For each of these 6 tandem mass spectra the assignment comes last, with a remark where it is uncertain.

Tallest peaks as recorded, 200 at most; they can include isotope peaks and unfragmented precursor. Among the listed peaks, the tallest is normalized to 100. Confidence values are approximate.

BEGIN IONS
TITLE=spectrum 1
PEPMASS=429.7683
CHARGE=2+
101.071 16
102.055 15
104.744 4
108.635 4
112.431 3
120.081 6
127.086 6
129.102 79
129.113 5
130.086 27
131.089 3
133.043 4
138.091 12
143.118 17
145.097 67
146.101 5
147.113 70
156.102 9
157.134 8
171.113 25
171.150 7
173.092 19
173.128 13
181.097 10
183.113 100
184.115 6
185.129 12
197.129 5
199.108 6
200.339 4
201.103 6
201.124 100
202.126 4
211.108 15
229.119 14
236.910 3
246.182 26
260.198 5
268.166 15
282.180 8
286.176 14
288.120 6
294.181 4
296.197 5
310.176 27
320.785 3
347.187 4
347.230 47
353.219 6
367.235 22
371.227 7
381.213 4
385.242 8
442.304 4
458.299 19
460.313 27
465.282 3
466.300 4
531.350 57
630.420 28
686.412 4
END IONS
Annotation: 147.11: y1+; 246.18: y2+; 347.23: y3+; 460.31: y4+; 531.35: y5+; 630.42: y6+; 229.12: b2+; 129.10: y1-H2O+; 130.09: y1-NH3+; 442.30: y4-H2O+; 211.11: b2-H2O+; 310.18: b3-H2O+; 381.21: b4-H2O+; 102.06: a1+; 201.12: a2+; 143.12: VA-CO internal; 157.13: AI-CO internal; 171.11: VA internal; 185.13: AI internal; 268.17: AIT-H2O internal; 286.18: AIT internal; 385.24: VAIT internal; 131.09: y1-NH3+ isotope; 202.13: a2+ isotope
Ranking:
  EVVAITVK - 0.99
Order taken from the database: E1-V2

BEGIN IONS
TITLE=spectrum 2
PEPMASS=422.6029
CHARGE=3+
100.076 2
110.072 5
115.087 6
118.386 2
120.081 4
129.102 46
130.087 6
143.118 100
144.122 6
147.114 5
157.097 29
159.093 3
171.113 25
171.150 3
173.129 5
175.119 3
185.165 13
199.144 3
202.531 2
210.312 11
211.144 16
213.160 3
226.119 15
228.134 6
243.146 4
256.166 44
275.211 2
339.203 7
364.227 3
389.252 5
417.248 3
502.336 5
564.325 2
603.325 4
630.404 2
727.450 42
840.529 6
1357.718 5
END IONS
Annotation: 147.11: y1+; 275.21: y2+; 389.25: y3+; 502.34: y4+; 630.40: y5+; 727.45: y6+; 364.23: y6++; 840.53: y7+; 171.11: b2+; 228.13: b3+; 129.10: y1-H2O+; 130.09: y1-NH3+; 143.12: a2+; 157.10: VG internal; 171.15: VV-CO internal; 185.17: VI-CO internal; 199.14: VV internal; 211.14: IP internal; 213.16: VI internal; 226.12: PQ internal; 243.15: NK internal; 256.17: VGV internal; 339.20: IPQ internal; 144.12: a2+ isotope
Ranking:
  AVGVVIPQLNKK - 0.99
Order taken from the database: A1-V2

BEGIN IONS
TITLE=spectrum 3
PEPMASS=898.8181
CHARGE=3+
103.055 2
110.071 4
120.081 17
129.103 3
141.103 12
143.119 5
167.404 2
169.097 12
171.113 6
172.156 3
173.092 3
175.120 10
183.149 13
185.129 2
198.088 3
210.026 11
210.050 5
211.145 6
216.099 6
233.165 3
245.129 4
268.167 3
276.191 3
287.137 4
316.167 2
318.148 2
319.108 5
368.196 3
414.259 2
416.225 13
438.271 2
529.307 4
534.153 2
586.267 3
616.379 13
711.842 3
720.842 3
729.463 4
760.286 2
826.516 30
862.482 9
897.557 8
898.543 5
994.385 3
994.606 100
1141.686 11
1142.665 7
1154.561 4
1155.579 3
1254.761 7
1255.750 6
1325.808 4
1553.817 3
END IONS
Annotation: 175.12: y1+; 616.38: y6+; 729.46: y7+; 826.52: y8+; 994.61: y10+; 1141.69: y11+; 1254.76: y12+; 1325.81: y13+; 171.11: b2+; 1154.56: b12+; 720.84: b15++; 368.20: b5-CH4SO+; 586.27: b7-H2O+; 711.84: b15-H2O++; 143.12: a2+; 141.10: PA-CO internal; 169.10: PA internal; 173.09: TA internal; 183.15: PI-CO internal; 185.13: AL internal; 198.09: NT-H2O internal; 211.15: PI internal; 216.10: NT internal; 245.13: FP internal; 268.17: PIG internal; 287.14: NTA internal; 316.17: FPA internal; 319.11: GGGM(+15.99) internal; 438.27: PIGAV internal; 110.07: immonium H; 120.08: immonium F
Ranking:
  IGGGM(+15.99)TAVSHVQNTALFPAPIGAVTLR - 0.90
Order taken from the database: I1-G2, G3-Q12, N13-T14, P18-A19, G22-L26

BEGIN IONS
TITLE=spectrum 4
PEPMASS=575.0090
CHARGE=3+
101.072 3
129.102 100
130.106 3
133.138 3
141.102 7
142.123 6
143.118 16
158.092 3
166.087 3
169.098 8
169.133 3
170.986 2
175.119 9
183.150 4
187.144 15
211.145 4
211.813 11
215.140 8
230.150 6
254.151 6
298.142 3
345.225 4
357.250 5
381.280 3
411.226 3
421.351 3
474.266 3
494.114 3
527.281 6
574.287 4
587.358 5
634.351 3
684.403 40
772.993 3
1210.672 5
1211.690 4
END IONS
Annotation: 175.12: y1+; 345.23: y3+; 474.27: y4+; 587.36: y5+; 684.40: y6+; 1210.67: y11+; 215.14: b2+; 158.09: y1-NH3+; 254.15: b3-H2O+; 187.14: a2+; 298.14: PAE internal; 411.23: PLEA internal; 527.28: PAETK internal
Ranking:
  LTGIKPAETKPLEAVR - 0.90
Order taken from the database: L1-T2, G3-K5, P6-K10, A14-V15

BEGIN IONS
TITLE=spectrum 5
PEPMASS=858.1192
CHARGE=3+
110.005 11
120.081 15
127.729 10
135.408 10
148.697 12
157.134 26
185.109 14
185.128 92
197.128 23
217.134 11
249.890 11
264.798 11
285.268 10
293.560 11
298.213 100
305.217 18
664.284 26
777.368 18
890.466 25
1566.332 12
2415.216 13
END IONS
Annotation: 664.28: y6+; 777.37: y7+; 890.47: y8+; 185.13: b2+; 298.21: b3+; 157.13: a2+; 197.13: PV internal; 120.08: immonium F
Ranking:
  ALLIPVTPFQQNC(+57.02)SLLIDESTGR - 0.60

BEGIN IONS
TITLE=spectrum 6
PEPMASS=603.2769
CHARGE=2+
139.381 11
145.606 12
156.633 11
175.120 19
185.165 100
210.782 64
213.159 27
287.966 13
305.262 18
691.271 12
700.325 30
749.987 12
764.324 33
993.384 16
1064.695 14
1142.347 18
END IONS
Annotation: 175.12: y1+; 764.32: y6+; 993.38: y8+; 213.16: b2+; 700.33: y6-CH4SO+; 185.17: a2+
Ranking:
  VINDPSEM(+15.99)ER - 0.90
Order taken from the database: V1-I2, N3-D4, P5-E9

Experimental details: The biological source of the sample is Cupriavidus necator H16. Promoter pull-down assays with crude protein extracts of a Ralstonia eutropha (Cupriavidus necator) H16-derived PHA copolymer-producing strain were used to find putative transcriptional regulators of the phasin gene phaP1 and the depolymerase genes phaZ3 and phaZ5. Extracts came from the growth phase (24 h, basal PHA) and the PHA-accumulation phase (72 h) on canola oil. Peptides were produced with trypsin as the protease. What were the spectra measured on? Q Exactive HF. The peak lists were processed by MaxQuant, which moves fragments of known charge to their 1+ m/z.